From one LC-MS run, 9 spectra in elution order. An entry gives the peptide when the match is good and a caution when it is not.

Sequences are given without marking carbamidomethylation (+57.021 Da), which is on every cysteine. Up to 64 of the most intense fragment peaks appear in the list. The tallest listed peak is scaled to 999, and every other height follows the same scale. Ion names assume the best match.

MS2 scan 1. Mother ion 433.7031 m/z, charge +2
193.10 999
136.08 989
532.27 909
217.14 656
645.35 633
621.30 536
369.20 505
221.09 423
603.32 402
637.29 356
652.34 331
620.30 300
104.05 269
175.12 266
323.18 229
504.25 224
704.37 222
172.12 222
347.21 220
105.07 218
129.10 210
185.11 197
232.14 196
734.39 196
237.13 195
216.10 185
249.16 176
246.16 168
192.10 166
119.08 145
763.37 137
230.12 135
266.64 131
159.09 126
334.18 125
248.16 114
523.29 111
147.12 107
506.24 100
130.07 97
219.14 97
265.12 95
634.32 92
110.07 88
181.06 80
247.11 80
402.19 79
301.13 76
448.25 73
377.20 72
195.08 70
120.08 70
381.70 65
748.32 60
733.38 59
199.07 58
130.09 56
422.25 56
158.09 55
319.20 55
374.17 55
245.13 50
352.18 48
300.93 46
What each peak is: 104.05 is imm M; 158.09 is y1-NH3; 175.12 is y1; 230.12 is b2; 374.17 is y6-H2O²⁺; 377.20 is y3; 506.24 is y4; 637.29 is y5; 748.32 is y6-NH3
Call: TQMEAMR
Conf.: 90%
Source protein: Ethanolamine ammonia-lyase large subunit (eutB, A0AAW9JR96); Measured neutral mass: 865.392 Da
Likely co-fragmented peptide: MIGDEATK (2+), giving 147.12 is y1; 245.13 is b2; 248.16 is y2; 319.20 is y3; 448.25 is y4; 620.30 is y6; 733.38 is y7

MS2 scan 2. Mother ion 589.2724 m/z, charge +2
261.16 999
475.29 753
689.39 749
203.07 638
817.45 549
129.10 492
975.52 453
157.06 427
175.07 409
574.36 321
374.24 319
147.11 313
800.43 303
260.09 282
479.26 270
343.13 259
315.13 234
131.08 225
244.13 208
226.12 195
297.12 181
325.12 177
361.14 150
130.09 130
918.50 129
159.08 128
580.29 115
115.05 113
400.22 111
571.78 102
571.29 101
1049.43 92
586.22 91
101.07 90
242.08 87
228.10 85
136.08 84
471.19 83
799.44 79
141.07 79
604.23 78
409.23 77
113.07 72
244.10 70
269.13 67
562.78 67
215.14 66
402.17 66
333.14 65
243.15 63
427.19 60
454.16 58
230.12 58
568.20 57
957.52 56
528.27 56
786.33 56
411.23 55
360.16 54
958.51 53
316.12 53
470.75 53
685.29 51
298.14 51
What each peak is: 130.09 is y1-NH3; 136.08 is imm Y; 147.11 is y1; 226.12 is b2-H2O; 244.13 is b2; 360.16 is b6-H2O²⁺; 1049.43 is y8
Call: KDEYSNMYK
Conf.: 90%
Source protein: MarR family winged helix-turn-helix transcriptional regulator (RAK27_03395, A0AAW9K5T4); Measured neutral mass: 1176.530 Da

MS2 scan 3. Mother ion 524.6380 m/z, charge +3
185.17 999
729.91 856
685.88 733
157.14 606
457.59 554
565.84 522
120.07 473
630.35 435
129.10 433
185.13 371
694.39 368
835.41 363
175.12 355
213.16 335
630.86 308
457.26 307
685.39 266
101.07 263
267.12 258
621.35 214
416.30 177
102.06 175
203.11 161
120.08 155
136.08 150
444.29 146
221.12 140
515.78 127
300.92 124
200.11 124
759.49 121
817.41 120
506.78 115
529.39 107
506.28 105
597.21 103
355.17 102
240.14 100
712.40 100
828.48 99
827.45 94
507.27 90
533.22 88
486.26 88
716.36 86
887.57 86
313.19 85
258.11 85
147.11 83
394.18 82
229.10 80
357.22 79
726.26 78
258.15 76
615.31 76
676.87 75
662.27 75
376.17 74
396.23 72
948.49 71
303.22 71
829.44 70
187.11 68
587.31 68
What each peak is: 101.07 is imm Q; 102.06 is imm E; 157.14 is a2; 175.12 is y1; 185.13 is b2; 200.11 is internal AQ; 240.14 is internal KE-H2O; 258.11 is internal QE; 258.15 is internal KE; 303.22 is y2; 313.19 is b3; 416.30 is y3; 444.29 is y7²⁺; 529.39 is y4; 565.84 is y10²⁺; 621.35 is y11-H2O²⁺; 685.39 is y12-H2O²⁺; 685.88 is y12-NH3²⁺; 694.39 is y12²⁺; 729.91 is y13²⁺; 759.49 is y6; 887.57 is y7
Call: LAQEGADKETILKR
Conf.: 99%
Source protein: DegV family protein (RAK27_17805, A0AAW9K8J9); Measured neutral mass: 1570.892 Da

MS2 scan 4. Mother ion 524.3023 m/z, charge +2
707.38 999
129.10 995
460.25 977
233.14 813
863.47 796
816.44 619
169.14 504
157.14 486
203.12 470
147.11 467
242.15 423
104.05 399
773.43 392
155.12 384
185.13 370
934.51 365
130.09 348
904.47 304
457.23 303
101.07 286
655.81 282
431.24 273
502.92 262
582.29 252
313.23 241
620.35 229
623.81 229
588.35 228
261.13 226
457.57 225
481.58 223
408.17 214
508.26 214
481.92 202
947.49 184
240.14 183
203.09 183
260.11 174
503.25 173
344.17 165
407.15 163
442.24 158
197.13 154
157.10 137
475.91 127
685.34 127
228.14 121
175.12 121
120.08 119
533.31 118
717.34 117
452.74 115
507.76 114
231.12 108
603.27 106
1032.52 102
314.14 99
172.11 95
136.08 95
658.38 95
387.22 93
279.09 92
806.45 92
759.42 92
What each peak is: 157.14 is a2; 175.12 is y1; 185.13 is b2; 228.14 is internal AGV; 242.15 is b3; 533.31 is y5; 620.35 is y6; 707.38 is y7; 806.45 is y8; 863.47 is y9; 934.51 is y10
Call: IAGVSSATVSR
Conf.: 99%
Source protein: LacI family DNA-binding transcriptional regulator (RAK27_02725, A0AAW9JSM3); Measured neutral mass: 1046.590 Da
Likely co-fragmented peptide: M[Oxidation]LM[Oxidation]MQMGQKPSEK (3+), giving 147.11 is y1; 261.13 is b2; 408.17 is b3; 460.25 is y4; 588.35 is y5; 773.43 is y7; 904.47 is y8; 1032.52 is y9

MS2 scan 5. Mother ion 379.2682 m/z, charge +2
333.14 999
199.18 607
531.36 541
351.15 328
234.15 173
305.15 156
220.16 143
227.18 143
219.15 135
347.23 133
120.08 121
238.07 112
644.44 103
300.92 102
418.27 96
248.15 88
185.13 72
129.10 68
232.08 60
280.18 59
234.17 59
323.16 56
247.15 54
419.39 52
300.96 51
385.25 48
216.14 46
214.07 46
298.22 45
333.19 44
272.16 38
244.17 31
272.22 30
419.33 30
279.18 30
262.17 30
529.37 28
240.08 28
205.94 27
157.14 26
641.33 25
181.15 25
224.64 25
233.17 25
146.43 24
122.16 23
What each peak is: 129.10 is y1-H2O; 199.18 is a2; 216.14 is y2-H2O; 227.18 is b2; 234.15 is y2; 272.16 is internal ALS; 298.22 is internal ILA; 347.23 is y3; 385.25 is internal LALS; 418.27 is y4; 531.36 is y5; 644.44 is y6
Call: LILALSK
Conf.: 75%
Could also be: ILIAISK (20%)
The I/L forms fit the peaks equally well.
Measured neutral mass: 756.522 Da

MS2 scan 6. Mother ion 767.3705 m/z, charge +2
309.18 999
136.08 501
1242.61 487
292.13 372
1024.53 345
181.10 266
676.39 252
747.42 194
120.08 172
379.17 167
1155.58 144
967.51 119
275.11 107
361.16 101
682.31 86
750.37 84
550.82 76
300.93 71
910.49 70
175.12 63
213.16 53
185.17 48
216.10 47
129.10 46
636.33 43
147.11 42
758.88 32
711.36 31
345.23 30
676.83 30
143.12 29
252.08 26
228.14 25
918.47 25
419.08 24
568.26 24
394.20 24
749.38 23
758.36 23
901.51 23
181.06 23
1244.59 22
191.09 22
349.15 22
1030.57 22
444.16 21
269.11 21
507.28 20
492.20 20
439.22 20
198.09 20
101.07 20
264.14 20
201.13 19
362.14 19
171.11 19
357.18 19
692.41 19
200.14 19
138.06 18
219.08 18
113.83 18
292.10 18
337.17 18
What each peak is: 101.07 is imm Q; 120.08 is imm F; 136.08 is imm Y; 143.12 is internal AV-CO; 171.11 is internal AV; 175.12 is y1; 191.09 is internal SM-CO; 198.09 is internal QS-H2O; 216.10 is internal QS; 219.08 is internal SM; 264.14 is a2; 275.11 is b2-NH3; 292.13 is b2; 345.23 is y3; 349.15 is internal GGYA; 361.16 is b3-H2O; 362.14 is b3-NH3; 379.17 is b3; 492.20 is b4-H2O; 676.39 is y6; 676.83 is y13-H2O²⁺; 747.42 is y7; 758.36 is prec-H2O²⁺; 910.49 is y8; 967.51 is y9; 1024.53 is y10; 1155.58 is y11; 1242.61 is y12
Call: YQSMGGYAPSFAVR
Conf.: 99%
Source protein: NlpC/P60 family protein (RAK27_03750, A0AAW9JR37); Measured neutral mass: 1532.726 Da

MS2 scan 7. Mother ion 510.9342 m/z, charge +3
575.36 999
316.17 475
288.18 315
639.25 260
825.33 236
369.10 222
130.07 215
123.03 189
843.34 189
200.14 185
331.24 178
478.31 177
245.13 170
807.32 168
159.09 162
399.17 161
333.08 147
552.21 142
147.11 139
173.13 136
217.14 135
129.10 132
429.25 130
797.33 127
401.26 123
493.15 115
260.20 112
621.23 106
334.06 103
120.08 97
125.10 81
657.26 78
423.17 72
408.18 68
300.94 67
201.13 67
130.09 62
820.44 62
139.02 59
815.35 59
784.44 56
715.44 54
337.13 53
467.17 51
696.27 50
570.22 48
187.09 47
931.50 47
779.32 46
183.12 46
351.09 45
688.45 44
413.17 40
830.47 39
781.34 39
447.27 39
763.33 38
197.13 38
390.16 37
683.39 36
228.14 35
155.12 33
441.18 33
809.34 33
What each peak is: 120.08 is imm F; 129.10 is y1-H2O; 130.09 is y1-NH3; 147.11 is y1; 159.09 is imm W; 217.14 is internal PF-CO; 245.13 is internal PF; 260.20 is y2; 288.18 is y5²⁺; 316.17 is internal PFA; 331.24 is y3; 413.17 is b7-H2O²⁺; 423.17 is b4-H2O; 429.25 is y7-NH3²⁺; 441.18 is b4; 478.31 is y4; 552.21 is b5-H2O; 570.22 is b5; 575.36 is y5; 639.25 is b6-H2O; 657.26 is b6; 688.45 is y6; 815.35 is a7; 825.33 is b7-H2O; 843.34 is b7
Call: ESSHESWIPFALK
Conf.: 99%
Source protein: Uncharacterized protein (RAK27_06200, A0AAW9K7H6); Measured neutral mass: 1529.781 Da

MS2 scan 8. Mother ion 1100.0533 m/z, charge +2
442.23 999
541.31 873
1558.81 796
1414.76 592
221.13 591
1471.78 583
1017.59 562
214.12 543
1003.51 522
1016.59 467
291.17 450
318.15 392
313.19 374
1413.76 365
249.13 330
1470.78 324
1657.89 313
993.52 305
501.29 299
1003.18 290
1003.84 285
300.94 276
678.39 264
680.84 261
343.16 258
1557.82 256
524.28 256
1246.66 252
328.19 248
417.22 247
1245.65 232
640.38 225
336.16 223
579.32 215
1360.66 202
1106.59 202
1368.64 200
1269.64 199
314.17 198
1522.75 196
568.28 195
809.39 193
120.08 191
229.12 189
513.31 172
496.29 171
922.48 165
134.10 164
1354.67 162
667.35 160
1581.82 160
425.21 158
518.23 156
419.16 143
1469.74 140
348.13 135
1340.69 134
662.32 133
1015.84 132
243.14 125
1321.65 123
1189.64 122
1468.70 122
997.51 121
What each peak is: 120.08 is imm F; 243.14 is b2; 314.17 is b3; 496.29 is b5-H2O; 662.32 is y5; 809.39 is y6; 922.48 is y7; 993.52 is y8; 1106.59 is y9; 1269.64 is y10; 1340.69 is y11; 1469.74 is y12
Call: IEAVTSEEAYLALFEEQTR
Conf.: 90%
Source protein: Alanine--tRNA ligase (alaS, A0AAW9K365); Measured neutral mass: 2198.092 Da

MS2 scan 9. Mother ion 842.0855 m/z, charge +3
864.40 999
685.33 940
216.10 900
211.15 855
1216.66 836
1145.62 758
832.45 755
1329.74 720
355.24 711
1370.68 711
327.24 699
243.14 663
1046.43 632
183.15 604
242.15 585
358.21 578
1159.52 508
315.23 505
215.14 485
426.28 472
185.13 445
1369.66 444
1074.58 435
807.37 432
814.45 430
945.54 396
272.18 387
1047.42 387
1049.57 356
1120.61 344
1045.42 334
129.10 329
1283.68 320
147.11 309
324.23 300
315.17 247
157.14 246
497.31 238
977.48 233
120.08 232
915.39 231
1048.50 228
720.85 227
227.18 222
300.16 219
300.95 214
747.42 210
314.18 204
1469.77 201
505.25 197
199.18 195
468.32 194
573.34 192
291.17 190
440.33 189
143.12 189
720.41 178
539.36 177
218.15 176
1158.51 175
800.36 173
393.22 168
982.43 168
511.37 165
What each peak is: 120.08 is imm F; 129.10 is y1-H2O; 147.11 is y1; 218.15 is y2; 807.37 is y9; 864.40 is y10; 977.48 is y11
Call: GTEAM[Oxidation]LAFNPDTIVALGGGSAMDAAK
Conf.: 60%
Measured neutral mass: 2523.235 Da
Likely co-fragmented peptide: LAGILAAELGEDVTLAK (2+), giving 185.13 is b2; 242.15 is b3; 355.24 is b4; 468.32 is b5; 539.36 is b6; 832.45 is y8; 945.54 is y9; 1074.58 is y10; 1145.62 is y11; 1216.66 is y12; 1329.74 is y13

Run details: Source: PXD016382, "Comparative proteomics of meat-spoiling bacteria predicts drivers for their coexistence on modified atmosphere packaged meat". Sample conditions: material: bacterial cells; medium: meat simulation medium; time: exponential growth phase. Digested with trypsin. Mass spectrometer: Q Exactive HF-X. Fragmentation method: HCD.